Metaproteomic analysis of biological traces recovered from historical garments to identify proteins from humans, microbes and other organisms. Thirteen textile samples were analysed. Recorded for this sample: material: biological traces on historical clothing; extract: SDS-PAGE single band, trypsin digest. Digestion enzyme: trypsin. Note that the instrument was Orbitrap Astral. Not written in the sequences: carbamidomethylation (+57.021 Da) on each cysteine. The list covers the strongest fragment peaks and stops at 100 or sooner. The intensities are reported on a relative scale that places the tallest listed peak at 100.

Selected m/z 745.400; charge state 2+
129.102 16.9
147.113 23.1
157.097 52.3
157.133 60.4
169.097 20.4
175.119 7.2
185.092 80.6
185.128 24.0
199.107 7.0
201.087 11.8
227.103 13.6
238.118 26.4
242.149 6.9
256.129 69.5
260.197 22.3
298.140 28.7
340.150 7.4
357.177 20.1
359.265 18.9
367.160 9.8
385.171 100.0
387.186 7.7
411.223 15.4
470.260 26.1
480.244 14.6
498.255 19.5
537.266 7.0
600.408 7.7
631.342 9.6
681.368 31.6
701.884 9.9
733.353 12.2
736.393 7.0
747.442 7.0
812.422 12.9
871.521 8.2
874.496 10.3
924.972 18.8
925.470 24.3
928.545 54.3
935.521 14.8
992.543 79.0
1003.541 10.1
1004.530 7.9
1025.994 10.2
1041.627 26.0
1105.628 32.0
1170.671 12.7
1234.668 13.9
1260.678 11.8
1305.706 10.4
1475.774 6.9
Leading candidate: SPAELGSTM[Oxidation]LQVLK
Confidence: 99%
Not ruled out: none
Formula: C64H112N16O22S; Calculated mass: 1488.7858 Da; Share of listed intensity explained: 75%; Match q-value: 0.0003; Measured neutral mass: 1488.785 Da; Order taken from the database: S7-T8, L10-Q11
Labelled peaks: 147.113 (y_1), 260.197 (y_2), 359.265 (y_3), 600.408 (y_5), 747.442 (y_6), 935.521 (y_8), 992.543 (y_9), 1105.628 (y_10), 1234.668 (y_11), 1305.706 (y_12), 701.884 (y_13++), 185.092 (b_2), 256.129 (b_3), 385.171 (b_4), 498.255 (b_5), 129.102 (y_1-H2O), 871.521 (y_8-CH4SO), 928.545 (y_9-CH4SO), 1041.627 (y_10-CH4SO), 1170.671 (y_11-CH4SO), 238.118 (b_3-H2O), 367.160 (b_4-H2O), 480.244 (b_5-H2O), 537.266 (b_6-H2O), 157.097 (a_2), 357.177 (a_4), 470.260 (a_5), 736.393 (parent-H2O++), 169.097 (PA internal), 201.087 (AE internal), 242.149 (LQ internal), 298.140 (PAE internal), 387.186 (ELGS internal), 411.223 (PAEL internal)